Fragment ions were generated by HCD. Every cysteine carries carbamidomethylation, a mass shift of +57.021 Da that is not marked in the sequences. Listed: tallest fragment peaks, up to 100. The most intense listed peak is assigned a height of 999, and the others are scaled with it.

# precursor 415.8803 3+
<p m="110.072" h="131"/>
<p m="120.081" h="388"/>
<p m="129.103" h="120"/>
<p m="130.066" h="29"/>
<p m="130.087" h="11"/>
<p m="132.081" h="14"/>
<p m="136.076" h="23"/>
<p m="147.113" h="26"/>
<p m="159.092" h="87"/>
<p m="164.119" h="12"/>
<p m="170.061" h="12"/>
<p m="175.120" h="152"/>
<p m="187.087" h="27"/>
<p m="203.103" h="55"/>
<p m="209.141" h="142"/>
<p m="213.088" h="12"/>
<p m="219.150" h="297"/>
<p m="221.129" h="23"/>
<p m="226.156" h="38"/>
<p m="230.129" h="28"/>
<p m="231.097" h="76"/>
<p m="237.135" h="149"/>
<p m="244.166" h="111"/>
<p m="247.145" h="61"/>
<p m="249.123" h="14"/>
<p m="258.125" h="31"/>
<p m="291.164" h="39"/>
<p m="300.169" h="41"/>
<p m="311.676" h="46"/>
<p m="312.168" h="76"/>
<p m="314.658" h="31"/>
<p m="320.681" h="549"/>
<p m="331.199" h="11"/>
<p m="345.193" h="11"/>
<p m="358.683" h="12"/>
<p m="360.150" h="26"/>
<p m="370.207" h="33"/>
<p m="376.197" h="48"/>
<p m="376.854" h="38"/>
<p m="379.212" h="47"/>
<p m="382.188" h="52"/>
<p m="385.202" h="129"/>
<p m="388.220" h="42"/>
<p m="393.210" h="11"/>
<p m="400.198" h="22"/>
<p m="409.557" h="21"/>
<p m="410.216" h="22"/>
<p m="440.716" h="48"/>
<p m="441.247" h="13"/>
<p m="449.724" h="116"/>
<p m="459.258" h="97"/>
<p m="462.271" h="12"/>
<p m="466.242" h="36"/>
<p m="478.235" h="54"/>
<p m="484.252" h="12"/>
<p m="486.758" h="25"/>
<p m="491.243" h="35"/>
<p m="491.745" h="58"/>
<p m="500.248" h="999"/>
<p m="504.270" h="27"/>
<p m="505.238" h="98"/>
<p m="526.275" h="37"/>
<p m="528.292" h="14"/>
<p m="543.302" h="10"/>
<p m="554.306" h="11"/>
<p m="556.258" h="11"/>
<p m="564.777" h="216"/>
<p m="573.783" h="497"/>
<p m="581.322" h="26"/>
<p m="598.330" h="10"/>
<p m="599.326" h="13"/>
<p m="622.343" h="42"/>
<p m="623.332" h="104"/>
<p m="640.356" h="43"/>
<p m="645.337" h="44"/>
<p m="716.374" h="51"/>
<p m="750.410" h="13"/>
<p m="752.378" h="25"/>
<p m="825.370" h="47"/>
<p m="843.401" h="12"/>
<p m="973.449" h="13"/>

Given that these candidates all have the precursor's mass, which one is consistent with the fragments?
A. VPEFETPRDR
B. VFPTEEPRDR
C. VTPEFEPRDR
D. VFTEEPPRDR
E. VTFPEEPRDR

D: VFTEEPPRDR. Looking at matched b and y ions, we get 3 for A, 5 for B, 4 for C, 9 for D and 4 for E.

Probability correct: 99%
Peak identities: y1 175.120 | y4 543.302 | y5 640.356 | y5++ 320.681 | y6++ 385.202 | y7++ 449.724 | y8++ 500.248 | y9++ 573.783 | b2 247.145 | y4-NH3 526.275 | y5-H2O 622.343 | y5-NH3 623.332 | y5-H2O++ 311.676 | y5-NH3++ 312.168 | y6-NH3 752.378 | y6-H2O++ 376.197 | y7-H2O++ 440.716 | y8-H2O++ 491.243 | y9-H2O++ 564.777 | a2 219.150 | internal TE-CO 203.103 | internal TE-H2O 213.088 | internal FT-CO 221.129 | internal TE 231.097 | internal FT 249.123 | internal PPRD 466.242 | imm(F) 120.081